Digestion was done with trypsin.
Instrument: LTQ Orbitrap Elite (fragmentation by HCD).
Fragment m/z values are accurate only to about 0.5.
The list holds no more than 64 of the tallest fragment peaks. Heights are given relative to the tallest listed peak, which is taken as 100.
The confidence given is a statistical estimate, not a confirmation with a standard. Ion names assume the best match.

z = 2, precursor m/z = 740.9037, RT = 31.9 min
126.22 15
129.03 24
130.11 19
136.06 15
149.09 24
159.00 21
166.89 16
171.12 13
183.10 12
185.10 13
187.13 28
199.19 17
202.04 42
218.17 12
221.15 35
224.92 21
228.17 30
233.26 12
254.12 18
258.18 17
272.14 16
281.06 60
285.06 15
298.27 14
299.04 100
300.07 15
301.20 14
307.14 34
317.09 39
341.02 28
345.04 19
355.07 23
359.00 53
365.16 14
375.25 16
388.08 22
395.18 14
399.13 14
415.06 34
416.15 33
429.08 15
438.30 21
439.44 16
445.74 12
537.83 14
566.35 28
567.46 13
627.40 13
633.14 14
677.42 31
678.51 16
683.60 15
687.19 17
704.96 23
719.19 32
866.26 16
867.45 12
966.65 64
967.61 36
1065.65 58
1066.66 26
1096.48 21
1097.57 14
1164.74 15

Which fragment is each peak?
[(438.30, "y3+ +YKK"), (566.35, "y4+ +Q"), (966.65, "y8+"), (1065.65, "y9+ +V"), (1164.74, "y10+ +V"), (202.04, "b2+ +NS"), (317.09, "b3+ +D"), (258.18, "y2-NH3+"), (185.10, "b2-NH3+"), (299.04, "b3-H2O+"), (399.13, "b4-NH3+"), (136.06, "imm Y"), (567.46, "y4+ isotope"), (967.61, "y8+ isotope"), (1066.66, "y9+ isotope")]

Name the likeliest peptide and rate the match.
- NSDVVSSLIQYKK 99%

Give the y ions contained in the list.
y3, y4, y8, y9 and y10.

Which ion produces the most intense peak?
m/z: 299.04 | Ion: b3-H2O+ | Description: the first 3 residues (NSD), charge 1+ after loss of water

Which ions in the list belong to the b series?
b2 and b3.

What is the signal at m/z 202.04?
That peak, m/z 202.04, is b2+: the first 2 residues (NS), charge 1+.